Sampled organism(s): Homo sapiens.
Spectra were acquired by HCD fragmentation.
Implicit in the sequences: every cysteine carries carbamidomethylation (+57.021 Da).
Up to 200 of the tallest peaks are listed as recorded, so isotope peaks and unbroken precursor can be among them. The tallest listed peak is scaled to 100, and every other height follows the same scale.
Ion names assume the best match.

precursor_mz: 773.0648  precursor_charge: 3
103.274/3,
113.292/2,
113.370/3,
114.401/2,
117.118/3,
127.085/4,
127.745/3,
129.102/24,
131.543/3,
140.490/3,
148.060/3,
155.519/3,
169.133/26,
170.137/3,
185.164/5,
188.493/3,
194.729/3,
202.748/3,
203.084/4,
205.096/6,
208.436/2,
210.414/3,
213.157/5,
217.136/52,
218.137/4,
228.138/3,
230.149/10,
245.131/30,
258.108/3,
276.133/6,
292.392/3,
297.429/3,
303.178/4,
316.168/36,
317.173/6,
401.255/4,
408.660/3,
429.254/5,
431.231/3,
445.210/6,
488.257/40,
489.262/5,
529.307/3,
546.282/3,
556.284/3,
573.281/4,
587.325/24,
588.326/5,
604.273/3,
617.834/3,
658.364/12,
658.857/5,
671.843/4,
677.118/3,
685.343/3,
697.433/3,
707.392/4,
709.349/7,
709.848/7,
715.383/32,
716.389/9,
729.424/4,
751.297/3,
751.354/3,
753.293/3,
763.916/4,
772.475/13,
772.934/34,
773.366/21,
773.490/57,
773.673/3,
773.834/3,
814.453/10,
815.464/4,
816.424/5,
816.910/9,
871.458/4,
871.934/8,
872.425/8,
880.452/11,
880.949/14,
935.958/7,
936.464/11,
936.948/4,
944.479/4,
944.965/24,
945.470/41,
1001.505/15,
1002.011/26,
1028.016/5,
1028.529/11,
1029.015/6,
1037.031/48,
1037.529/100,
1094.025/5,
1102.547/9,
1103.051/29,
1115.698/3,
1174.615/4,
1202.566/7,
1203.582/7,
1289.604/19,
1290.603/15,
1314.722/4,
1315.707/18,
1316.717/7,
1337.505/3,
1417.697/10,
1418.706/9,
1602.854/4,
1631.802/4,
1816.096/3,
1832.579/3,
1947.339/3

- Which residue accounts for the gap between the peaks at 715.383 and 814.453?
  Difference 99.070, in line with valine (V) (residue mass 99.068).

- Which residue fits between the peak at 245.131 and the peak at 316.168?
  It works out to 71.037, which fits alanine (A) (residue mass 71.037).

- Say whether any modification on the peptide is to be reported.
  Negative.

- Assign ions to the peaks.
  303.18  y2
431.23  y3
488.26  y4
587.33  y5
715.38  y6
814.45  y7
573.28  y10++
1202.57  y11
1289.60  y12
1417.70  y13
709.35  y13++
1631.80  y15
816.42  y15++
880.45  y16++
944.97  y17++
1001.51  y18++
1037.03  y19++
1102.55  y20++
245.13  b2
316.17  b3
429.25  b4
871.46  y16-H2O++
871.93  y16-NH3++
935.96  y17-H2O++
936.46  y17-NH3++
1028.02  y19-H2O++
1028.53  y19-NH3++
1094.03  y20-NH3++
217.14  a2
401.26  a4
203.08  int MA
258.11  int EQ
445.21  int MAIE
218.14  a2 iso1
317.17  b3 iso1
489.26  y4 iso1
588.33  y5 iso1
709.85  y13++ iso1
716.39  y6 iso1
815.46  y7 iso1
880.95  y16++ iso1
945.47  y17++ iso1
1002.01  y18++ iso1
1037.53  y19++ iso1
1290.60  y12 iso1
1418.71  y13 iso1

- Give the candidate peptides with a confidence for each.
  {"IMAIEQTIKSGSDEVQVGQQR": "99%"}

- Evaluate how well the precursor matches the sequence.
  Against the calculated m/z of 773.0654, the error is -0.8 ppm.